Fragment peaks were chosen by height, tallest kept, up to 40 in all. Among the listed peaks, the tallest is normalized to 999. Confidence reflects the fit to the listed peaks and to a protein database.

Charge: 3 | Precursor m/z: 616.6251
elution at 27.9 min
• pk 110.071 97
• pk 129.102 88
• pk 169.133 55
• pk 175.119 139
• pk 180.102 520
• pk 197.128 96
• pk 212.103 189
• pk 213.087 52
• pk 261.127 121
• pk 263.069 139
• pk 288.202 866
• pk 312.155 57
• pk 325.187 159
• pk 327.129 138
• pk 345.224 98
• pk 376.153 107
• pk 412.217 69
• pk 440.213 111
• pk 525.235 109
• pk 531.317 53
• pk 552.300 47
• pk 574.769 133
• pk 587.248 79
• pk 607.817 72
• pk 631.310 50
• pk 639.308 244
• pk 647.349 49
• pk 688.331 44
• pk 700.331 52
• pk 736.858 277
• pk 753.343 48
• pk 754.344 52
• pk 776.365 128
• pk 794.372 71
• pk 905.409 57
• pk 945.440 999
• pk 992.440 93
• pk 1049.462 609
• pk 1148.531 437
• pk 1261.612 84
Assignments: no assignments
Best match: not identified
Precursor neutral mass: 1846.853 Da

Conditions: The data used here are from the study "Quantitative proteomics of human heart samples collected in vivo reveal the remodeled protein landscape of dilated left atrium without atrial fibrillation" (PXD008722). The sample originates from Homo sapiens. Enzyme used for proteolysis: trypsin. Acquisition: HCD on Q Exactive.